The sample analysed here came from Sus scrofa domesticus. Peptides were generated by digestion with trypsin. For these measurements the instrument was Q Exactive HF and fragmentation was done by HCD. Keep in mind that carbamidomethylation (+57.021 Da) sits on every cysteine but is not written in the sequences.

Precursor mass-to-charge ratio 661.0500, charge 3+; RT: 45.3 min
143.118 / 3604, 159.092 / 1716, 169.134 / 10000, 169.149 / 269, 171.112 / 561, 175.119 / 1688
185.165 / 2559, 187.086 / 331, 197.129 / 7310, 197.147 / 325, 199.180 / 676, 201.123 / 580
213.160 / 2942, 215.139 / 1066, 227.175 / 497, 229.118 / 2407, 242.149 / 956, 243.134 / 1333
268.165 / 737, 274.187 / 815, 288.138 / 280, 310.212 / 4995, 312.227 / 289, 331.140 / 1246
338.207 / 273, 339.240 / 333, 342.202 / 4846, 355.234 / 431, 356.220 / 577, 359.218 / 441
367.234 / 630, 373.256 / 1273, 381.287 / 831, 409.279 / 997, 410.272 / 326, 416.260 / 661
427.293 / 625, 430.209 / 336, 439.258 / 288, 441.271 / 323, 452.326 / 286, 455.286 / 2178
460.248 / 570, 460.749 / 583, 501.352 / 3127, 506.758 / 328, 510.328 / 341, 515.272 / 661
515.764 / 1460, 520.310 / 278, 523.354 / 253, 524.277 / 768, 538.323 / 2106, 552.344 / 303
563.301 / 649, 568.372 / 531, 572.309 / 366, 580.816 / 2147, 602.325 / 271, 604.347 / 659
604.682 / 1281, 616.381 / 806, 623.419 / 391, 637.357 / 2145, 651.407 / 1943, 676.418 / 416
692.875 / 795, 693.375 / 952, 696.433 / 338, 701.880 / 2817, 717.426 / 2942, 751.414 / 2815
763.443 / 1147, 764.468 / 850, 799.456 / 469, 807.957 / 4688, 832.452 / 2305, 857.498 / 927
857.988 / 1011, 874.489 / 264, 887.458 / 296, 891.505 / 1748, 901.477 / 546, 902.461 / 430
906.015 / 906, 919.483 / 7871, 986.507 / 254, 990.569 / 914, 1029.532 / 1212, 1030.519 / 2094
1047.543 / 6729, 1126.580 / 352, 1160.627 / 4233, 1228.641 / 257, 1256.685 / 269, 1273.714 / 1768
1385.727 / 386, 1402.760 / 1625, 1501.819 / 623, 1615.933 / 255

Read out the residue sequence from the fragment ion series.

For precursor m/z 661.0500 and charge 3+: neutral mass 1980.128 Da.

y series read C-terminus first; origin at water plus a proton (19.018):
y1 175.119: +156.101 = R
y2 274.187: +99.068 = V
y3 373.256: +99.069 = V
y4 501.352: +128.096 = K
y5 616.381: +115.029 = D
y6 717.426: +101.045 = T
y7 832.452: +115.026 = D
y8 919.483: +87.031 = S
y9 1047.543: +128.060 = Q
y10 1160.627: +113.084 = L/I
y11 1273.714: +113.087 = L/I
y12 1402.760: +129.046 = E
y13 1501.819: +99.059 = V
From the last y ion up to MH+: 479.32 = an open gap

Reading the b ions from the N-terminus, with a proton (1.007) as the start:
b2 171.112: +170.105 = a gap that may be A + V, or G + L/I (this step gives no order)
b3 268.165: +97.053 = P
b4 367.234: +99.069 = V

Between the cleavages of b 367.234 and y 1501.819, by the precursor mass: 113.09 = L/I

The steps fix <170.105>PVLVELLQSDTDKVVR, where a mass stands for residues that they leave open. Leu and Ile weigh the same, so both are written L.

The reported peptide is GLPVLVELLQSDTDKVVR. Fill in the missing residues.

170.105 = GL (calculated 170.106)
Whole peptide: calculated 1980.126 Da, measured 1980.128.

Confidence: 99%
Annotation:
143.118 → a2
169.134 → int. PV-CO
171.112 → b2
175.119 → y1
185.165 → int. VL-CO
197.129 → int. PV
199.180 → int. LL-CO
201.123 → int. VE-CO
213.160 → int. VL
215.139 → int. EL-CO
227.175 → int. LL
229.118 → int. VE
242.149 → int. LQ
243.134 → int. EL
268.165 → b3
274.187 → y2
310.212 → int. LPV
312.227 → int. VLV
338.207 → int. ELL-H2O
339.240 → a4
342.202 → int. LVE
355.234 → int. LLQ
356.220 → int. ELL
359.218 → y6^2
367.234 → b4
373.256 → y3
409.279 → int. PVLV
441.271 → int. VLVE
455.286 → int. LVEL
460.248 → y8^2
460.749 → y8^2+i
501.352 → y4
515.272 → y9-H2O^2
515.764 → y9-NH3^2
524.277 → y9^2
538.323 → int. PVLVE
572.309 → y10-NH3^2
580.816 → y10^2
604.347 → y16^3
604.682 → y16^3+i
616.381 → y5
637.357 → y11^2
651.407 → int. PVLVEL
692.875 → y12-H2O^2
693.375 → y12-NH3^2
701.880 → y12^2
717.426 → y6
751.414 → y13^2
807.957 → y14^2
832.452 → y7
857.498 → y15^2
901.477 → y8-H2O
902.461 → y8-NH3
906.015 → y16^2
919.483 → y8
1029.532 → y9-H2O
1030.519 → y9-NH3
1047.543 → y9
1160.627 → y10
1256.685 → y11-NH3
1273.714 → y11
1385.727 → y12-NH3
1402.760 → y12
1501.819 → y13